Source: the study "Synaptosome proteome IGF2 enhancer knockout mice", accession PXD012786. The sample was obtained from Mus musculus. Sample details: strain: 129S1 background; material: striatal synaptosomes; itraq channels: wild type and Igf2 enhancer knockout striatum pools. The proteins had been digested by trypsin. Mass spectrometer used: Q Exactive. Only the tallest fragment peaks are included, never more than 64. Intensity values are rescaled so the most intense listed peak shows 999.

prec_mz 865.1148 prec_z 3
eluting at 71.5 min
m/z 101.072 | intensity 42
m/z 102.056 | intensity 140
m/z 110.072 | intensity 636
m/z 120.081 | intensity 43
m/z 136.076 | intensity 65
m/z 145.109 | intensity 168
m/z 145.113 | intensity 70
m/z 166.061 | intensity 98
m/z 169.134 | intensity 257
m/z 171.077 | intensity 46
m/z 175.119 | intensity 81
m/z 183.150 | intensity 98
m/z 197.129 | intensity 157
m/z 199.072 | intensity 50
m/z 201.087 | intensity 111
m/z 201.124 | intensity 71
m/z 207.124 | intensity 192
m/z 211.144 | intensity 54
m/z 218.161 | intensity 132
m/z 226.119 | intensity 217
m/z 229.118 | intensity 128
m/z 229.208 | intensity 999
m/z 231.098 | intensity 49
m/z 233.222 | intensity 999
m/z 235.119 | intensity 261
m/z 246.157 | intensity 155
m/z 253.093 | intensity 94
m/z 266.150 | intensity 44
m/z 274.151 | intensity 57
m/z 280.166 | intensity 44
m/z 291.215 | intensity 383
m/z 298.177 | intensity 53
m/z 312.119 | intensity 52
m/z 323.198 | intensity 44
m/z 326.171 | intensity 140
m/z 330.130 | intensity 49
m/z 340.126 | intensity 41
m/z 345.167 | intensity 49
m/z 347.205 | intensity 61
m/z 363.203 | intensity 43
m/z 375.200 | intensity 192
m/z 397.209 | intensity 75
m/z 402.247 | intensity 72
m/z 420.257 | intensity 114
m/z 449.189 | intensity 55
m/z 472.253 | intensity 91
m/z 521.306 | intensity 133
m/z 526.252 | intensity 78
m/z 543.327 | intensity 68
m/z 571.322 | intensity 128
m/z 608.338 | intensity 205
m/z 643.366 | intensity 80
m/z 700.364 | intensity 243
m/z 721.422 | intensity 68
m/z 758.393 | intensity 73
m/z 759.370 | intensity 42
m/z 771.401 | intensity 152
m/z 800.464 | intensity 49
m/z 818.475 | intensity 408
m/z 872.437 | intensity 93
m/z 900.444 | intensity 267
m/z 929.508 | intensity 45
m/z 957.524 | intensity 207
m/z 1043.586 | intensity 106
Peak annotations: 101.072 = Imm-Q, 102.056 = Imm-E, 110.072 = Imm-H, 145.109 = cleaved tag, 218.161 = a1, 246.157 = b1, 280.166 = int PLS-H2O, 291.215 = y1, 298.177 = int PLS, 312.119 = int EAE-H2O, 326.171 = int EPV, 330.130 = int EAE, 347.205 = a2, 375.200 = b2, 397.209 = int PVEA, 402.247 = y2-H2O, 420.257 = y2, 472.253 = b3, 521.306 = y3, 526.252 = int PVEAE, 543.327 = a4, 571.322 = b4, 608.338 = y4, 700.364 = b5, 721.422 = y5, 771.401 = b6, 800.464 = y6-H2O, 818.475 = y6, 900.444 = b7, 929.508 = y7-NH3, 1043.586 = y8
Peptide candidates:
1. (itraq4)-TEPVEAEVESTPHPQPLSTEK(itraq4) - high, 99%
Chemical formula: C107[13C]6H181N27[15N]2O40
Calculated monoisotopic mass: 2592.3163 Da
Precursor mass error: +2.4 ppm
Matched intensity: 48%
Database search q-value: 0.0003
Taxon: Mus musculus
Observed mass: 2592.323 Da
Order taken from the database: V8-H13, P14-Q15